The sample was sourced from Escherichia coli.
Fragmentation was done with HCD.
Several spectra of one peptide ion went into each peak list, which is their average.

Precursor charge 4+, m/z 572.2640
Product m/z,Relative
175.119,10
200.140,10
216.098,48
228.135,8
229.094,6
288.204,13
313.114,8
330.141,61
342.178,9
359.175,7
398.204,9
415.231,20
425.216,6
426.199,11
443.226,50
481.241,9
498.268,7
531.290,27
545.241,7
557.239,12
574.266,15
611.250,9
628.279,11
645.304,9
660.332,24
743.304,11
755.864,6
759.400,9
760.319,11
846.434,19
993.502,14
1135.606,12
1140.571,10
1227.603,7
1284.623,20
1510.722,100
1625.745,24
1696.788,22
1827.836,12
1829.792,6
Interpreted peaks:
- 175.119: y1 +R
- 288.204: y2 +I
- 531.290: y5 +GGE
- 660.332: y6 +E
- 759.400: y7 +V
- 846.434: y8 +S
- 993.502: y9 +F
- 1140.571: y10 +F
- 1227.603: y11 +S
- 1284.623: y12 +G
- 216.098: b2 +TN
- 330.141: b3 +N
- 443.226: b4 +L
- 574.266: b5 +M
- 645.304: b6 +A
- 313.114: b3-NH3
- 425.216: b4-H2O
- 426.199: b4-NH3
- 557.239: b5-NH3
- 628.279: b6-NH3
- 743.304: b7-NH3
- 415.231: a4
- 200.140: int. NL-CO
- 228.135: int. NL
- 229.094: int. NN
- 342.178: int. NNL
- 359.175: int. NLM
- 481.241: int. FFSV
Likeliest peptide: TNNLMADP[+15.9949]EGSFFSVEGGEIR [90%]; alternatively TNNLM[+15.9949]ADPEGSFFSVEGGEIR [10%]
Modifications: oxidation on P8; Chemical formula: C97H148N26O36S; Calculated mass: 2285.0270 Da; Matched intensity: 67%; Source protein: Ferrichrome outer membrane transporter/phage receptor (fhuA, P06971); Protein positions: 579-599; Species: Escherichia coli